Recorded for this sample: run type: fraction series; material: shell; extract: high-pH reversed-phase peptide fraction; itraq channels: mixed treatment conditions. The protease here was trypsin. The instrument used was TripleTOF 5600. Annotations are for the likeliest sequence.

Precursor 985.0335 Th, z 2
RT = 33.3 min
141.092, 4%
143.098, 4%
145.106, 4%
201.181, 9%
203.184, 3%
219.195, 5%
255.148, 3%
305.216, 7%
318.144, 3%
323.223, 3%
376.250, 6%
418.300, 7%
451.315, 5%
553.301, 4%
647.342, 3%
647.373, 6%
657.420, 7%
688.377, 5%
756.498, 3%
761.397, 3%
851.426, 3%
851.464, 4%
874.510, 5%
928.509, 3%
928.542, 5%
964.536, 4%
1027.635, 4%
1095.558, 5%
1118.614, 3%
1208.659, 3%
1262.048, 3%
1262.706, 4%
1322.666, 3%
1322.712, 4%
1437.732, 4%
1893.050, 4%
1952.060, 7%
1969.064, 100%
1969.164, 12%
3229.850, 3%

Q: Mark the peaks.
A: 255.148 is y2-NH3, 305.216 is whole tag, 418.300 is b1, 647.373 is b3, 688.377 is y6, 761.397 is b4, 851.426 is y7, 874.510 is b5, 964.536 is y8, 1095.558 is y9, 1118.614 is b7, 1208.659 is y10, 1322.712 is y11, 1437.732 is y12, 1969.064 is precursor

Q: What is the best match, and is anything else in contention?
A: [+304.2054]-INDNLMIYPGYVPR 99%

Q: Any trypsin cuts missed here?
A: Missed sites: 0.

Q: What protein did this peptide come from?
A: Hydroxyproline O-arabinosyltransferase-like domain-containing protein (Ahy_A10g047215, A0A445B210), residues 244 to 257 (not unique: other genes encoding it, 1).

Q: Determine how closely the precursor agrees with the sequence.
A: The error is +4.0 ppm, given a calculated m/z of 985.0296.

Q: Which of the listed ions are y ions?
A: y6, y7, y8, y9, y10, y11 and y12.